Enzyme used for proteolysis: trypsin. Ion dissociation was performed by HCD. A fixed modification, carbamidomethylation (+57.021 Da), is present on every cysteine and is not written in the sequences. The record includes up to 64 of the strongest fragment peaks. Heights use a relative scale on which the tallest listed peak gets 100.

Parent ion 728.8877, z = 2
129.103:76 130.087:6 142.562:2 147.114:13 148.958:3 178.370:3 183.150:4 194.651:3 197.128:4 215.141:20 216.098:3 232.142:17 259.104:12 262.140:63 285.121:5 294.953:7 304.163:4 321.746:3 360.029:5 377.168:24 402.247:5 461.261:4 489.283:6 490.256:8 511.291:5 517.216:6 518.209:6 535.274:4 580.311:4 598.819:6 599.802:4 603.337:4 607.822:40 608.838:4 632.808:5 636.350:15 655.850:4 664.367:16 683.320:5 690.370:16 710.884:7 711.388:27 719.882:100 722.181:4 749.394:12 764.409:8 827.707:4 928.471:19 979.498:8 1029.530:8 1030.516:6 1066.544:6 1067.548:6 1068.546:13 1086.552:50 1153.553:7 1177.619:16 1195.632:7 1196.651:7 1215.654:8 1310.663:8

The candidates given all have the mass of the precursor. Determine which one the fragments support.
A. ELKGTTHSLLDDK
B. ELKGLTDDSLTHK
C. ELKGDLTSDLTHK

The answer is A, ELKGTTHSLLDDK. How many b and y ions match? 13 for A, 6 for B and 6 for C.

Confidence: high, 99%
Fragment annotation: 129.103 -> y1-18 | 130.087 -> y1-17 | 147.114 -> y1 | 215.141 -> a2 | 262.140 -> y2 | 377.168 -> y3 | 490.256 -> y4 | 511.291 -> b5-18 | 598.819 -> y11-18(2+) | 603.337 -> y5 | 607.822 -> y11(2+) | 655.850 -> y12-17(2+) | 664.367 -> y12(2+) | 690.370 -> y6 | 719.882 -> precursor-18(2+) | 749.394 -> b7-18 | 928.471 -> y8 | 1029.530 -> y9 | 1068.546 -> y10-18 | 1086.552 -> y10 | 1177.619 -> b11-18 | 1195.632 -> b11 | 1310.663 -> b12